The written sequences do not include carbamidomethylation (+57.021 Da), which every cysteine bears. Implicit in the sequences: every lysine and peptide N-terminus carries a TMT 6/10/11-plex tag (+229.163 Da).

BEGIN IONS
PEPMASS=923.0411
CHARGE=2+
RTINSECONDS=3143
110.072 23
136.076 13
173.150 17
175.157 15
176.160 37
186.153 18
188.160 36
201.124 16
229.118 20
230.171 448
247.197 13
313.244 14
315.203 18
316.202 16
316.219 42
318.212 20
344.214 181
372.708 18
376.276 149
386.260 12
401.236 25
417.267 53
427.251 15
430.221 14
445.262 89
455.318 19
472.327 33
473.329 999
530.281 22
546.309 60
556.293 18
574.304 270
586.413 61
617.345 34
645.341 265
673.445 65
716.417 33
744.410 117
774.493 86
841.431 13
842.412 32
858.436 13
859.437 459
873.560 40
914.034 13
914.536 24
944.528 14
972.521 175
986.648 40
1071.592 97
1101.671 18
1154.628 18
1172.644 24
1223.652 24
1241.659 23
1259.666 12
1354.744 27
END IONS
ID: NTEAVDLVTSLPK (high)
Elemental formula: C76[13C]8H143N17[15N]2O26; Calculated mass: 1844.0661 Da; Error: +0.9 ppm; Matched intensity: 91%; Backbone bonds with an ion: 12 of 12; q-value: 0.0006; Source protein: Large ribosomal subunit protein bL27m (Mrpl27, Q99N92); Protein positions: 110-122; Taxon: Mus musculus; Neutral mass: 1844.068 Da; Residues whose order the peaks leave open: none
Matched peaks: 201.124 int(VT), 229.118 int(DL), 230.171 cleaved tag, 316.219 a1+, 344.214 b1+, 376.276 y1+, 417.267 a2+, 427.251 b2-H2O+, 445.262 b2+, 455.318 y2-H2O+, 473.329 y2+, 546.309 a3+, 556.293 b3-H2O+, 574.304 b3+, 586.413 y3+, 617.345 a4+, 645.341 b4+, 673.445 y4+, 716.417 a5+, 744.410 b5+, 774.493 y5+, 841.431 b6-H2O+, 842.412 b6-NH3+, 859.437 b6+, 873.560 y6+, 914.034 prec-H2O++, 914.536 prec-NH3++, 944.528 a7+, 972.521 b7+, 986.648 y7+, 1071.592 b8+, 1101.671 y8+, 1154.628 b9-H2O+, 1172.644 b9+, 1241.659 b10-H2O+, 1259.666 b10+, 1354.744 b11-H2O+

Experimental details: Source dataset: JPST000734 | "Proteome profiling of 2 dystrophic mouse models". Sample species: Mus musculus. Sample conditions: strain: C57BL/6 background; material: tibialis anterior muscle; health: mixed: healthy and Duchenne muscular dystrophy models; time: 16 weeks of age; multiplexed genotypes: wild type, mdx, mdx52 (3 mice each); fraction: IEF fraction 39. The protease here was trypsin. MS instrument: Q Exactive | fragmentation: HCD.